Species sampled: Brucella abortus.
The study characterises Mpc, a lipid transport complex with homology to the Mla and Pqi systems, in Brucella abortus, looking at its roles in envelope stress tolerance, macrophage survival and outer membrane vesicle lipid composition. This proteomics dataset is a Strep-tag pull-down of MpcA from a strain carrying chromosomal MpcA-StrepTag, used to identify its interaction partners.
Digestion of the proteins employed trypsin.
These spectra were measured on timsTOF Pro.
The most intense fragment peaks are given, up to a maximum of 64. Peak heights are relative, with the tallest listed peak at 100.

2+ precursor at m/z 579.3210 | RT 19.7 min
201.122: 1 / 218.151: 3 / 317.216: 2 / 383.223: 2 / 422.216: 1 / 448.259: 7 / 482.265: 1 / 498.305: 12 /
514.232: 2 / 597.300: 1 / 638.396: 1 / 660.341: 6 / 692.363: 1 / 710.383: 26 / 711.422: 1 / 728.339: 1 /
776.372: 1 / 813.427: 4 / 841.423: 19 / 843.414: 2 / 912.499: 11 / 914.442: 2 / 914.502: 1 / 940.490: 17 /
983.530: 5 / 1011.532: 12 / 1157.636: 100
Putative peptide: LLRDPDMVAK, 99%
Modified residues: none
Formula: C50H88N14O15S
Precursor error: +0.0 ppm
Bond coverage: 5 of 9
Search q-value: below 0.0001
Protein match: PtsN, PTS system, nitrogen regulatory IIA component (ptsN, Q57FL5)
Measured neutral mass: 1156.627 Da
Stretches of unproven order: L1-D4, P5-D6
Peak annotations: 201.122: y2-NH3 | 218.151: y2 | 317.216: y3 | 448.259: y4 | 498.305: b4 | 514.232: internal PDMVA | 660.341: y6 | 710.383: b6 | 813.427: a7 | 841.423: b7 | 912.499: a8 | 914.442: y8-NH3 | 940.490: b8 | 983.530: a9 | 1011.532: b9 | 1157.636: p